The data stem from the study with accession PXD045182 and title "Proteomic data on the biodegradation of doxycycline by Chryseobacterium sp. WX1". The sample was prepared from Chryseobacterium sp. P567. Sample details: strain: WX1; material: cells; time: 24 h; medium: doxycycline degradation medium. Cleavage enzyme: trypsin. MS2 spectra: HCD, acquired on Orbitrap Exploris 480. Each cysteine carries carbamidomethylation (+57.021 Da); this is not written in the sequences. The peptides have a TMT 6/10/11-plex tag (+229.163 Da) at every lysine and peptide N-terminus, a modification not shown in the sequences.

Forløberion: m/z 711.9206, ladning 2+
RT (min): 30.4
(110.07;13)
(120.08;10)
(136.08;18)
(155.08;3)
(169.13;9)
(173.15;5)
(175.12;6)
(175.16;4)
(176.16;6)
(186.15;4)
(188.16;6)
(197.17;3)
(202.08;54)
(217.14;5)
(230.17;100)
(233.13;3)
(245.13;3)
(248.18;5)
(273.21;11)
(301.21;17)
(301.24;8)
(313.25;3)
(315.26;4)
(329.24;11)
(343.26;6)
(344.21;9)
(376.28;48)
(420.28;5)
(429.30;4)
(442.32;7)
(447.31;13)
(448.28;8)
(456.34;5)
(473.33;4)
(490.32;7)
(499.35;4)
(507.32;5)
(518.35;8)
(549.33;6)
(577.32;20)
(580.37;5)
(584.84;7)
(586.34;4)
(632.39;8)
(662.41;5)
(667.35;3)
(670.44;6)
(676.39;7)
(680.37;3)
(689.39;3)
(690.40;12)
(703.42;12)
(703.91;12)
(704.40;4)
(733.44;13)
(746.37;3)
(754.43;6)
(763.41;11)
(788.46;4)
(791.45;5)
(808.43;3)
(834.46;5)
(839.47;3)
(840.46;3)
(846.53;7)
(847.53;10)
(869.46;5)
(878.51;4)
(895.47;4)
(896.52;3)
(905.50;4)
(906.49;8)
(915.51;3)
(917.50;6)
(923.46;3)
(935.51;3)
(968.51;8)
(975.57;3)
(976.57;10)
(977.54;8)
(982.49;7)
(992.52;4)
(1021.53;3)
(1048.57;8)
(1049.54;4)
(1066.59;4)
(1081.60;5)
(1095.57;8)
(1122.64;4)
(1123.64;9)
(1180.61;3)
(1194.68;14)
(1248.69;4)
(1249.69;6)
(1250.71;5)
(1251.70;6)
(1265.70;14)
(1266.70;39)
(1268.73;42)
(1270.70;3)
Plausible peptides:
* AFELTNAAK, 0.99
Monoisotopic mass: 1421.8284 Da | Bond coverage: 8 of 8 | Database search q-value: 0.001 | Specificity: one end was not made by the enzyme | Residues whose order the peaks leave open: none
Assigned peaks:
* 230.17 = whole tag
* 376.28 = y1
* 577.32 = b3
* 301.21 = b1
* 733.44 = y5
* 447.31 = y2
* 690.40 = b4
* 273.21 = a1
* 120.08 = immonium F
* 448.28 = b2
* 632.39 = y4
* 518.35 = y3
* 846.53 = y6
* 549.33 = a3
* 420.28 = a2
* 791.45 = b5
* 662.41 = a4
* 1122.64 = y8
* 905.50 = b6
* 429.30 = y2-H2O
* 975.57 = y7